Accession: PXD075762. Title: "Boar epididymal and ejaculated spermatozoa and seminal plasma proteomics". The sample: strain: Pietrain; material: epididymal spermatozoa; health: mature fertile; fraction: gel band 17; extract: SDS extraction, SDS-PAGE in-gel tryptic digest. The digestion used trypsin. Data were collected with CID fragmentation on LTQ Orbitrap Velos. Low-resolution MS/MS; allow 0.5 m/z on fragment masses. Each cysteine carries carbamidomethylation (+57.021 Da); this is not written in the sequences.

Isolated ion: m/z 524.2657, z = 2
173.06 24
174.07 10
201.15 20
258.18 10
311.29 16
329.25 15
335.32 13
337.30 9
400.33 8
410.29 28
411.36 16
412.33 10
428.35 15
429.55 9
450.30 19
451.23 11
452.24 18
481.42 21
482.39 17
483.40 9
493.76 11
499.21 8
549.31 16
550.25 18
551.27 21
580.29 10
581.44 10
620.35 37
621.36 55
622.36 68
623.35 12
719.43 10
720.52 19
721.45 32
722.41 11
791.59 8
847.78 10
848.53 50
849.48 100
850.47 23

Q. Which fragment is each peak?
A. 335.32 is y2, 450.30 is y3, 549.31 is y4, 620.35 is y5, 719.43 is y6, 201.15 is b2, 258.18 is b3, 329.25 is b4, 428.35 is b5, 499.21 is b6, 410.29 is b5-H2O, 481.42 is b6-H2O, 400.33 is a5

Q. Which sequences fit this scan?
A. TVGAVAVDCR
Confidence: near certain, 99%